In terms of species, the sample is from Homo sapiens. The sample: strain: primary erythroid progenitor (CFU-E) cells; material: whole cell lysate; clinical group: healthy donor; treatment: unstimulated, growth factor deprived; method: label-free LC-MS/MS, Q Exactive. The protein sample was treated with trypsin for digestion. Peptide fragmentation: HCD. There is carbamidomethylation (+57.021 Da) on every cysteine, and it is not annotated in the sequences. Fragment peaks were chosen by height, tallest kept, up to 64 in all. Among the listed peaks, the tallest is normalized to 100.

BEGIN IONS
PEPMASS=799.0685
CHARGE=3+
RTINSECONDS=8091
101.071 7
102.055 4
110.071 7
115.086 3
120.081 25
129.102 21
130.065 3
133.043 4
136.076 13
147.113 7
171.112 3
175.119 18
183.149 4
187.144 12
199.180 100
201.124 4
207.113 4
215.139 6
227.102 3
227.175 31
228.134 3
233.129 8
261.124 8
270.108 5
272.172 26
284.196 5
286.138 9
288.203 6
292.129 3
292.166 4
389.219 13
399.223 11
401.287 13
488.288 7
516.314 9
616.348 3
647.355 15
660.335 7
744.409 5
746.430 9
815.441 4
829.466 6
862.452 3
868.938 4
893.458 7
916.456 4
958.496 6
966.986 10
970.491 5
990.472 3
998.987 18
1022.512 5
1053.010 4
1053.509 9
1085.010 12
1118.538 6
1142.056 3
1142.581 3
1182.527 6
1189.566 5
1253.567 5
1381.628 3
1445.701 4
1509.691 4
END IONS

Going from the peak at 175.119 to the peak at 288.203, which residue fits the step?
A residue mass of 113.084, that of leucine or isoleucine (L/I), matches the observed gap of 113.084.

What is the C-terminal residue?
Arginine, R.

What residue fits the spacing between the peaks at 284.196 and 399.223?
For a gap of 115.027, the match is aspartate (D), with residue mass 115.027.

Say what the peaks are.
y1 +R = 175.12, y2 +L = 288.20, y3 +I = 401.29, y4 +D = 516.31, y5 +M = 647.36, y6 +V = 746.43, y7 +M[Oxidation] = 893.46, y9 +CE = 1182.53, y10 +A = 1253.57, y11 +Q = 1381.63, y12 +Q = 1509.69, y16^2+ = 998.99, y18^2+ +GD = 1085.01, b2 +II = 227.18, b3 +G = 284.20, b4 +D = 399.22, y7-CH4SO = 829.47, y8-CH4SO = 958.50, y9-CH4SO = 1118.54, y10-CH4SO = 1189.57, y16-CH4SO^2+ = 966.99, y16-NH3^2+ = 990.47, y18-CH4SO^2+ = 1053.01, a2 = 199.18, int IG = 171.11, int VQ = 228.13, int PY-CO = 233.13, int PY = 261.12, int GDP = 270.11, int IGD = 286.14, int YK = 292.17, int PYK = 389.22, int PYKV = 488.29, int PYKVQ = 616.35, immonium Q = 101.07, immonium E = 102.06, immonium C(cam) = 133.04, immonium Y = 136.08, y18-CH4SO^2+ M+1 = 1053.51

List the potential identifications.
IIGDPYKVQQACEM[Oxidation]VMDILR 99%

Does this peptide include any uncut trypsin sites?
Yes: after K7 (1 in all).

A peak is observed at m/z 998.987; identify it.
mz=998.987; ion=y16^2+; description=the last 16 residues (PYKVQQACEMVMDILR), charge 2+

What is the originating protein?
Far upstream element-binding protein 2 (KHSRP, Q92945), residues 285 to 304.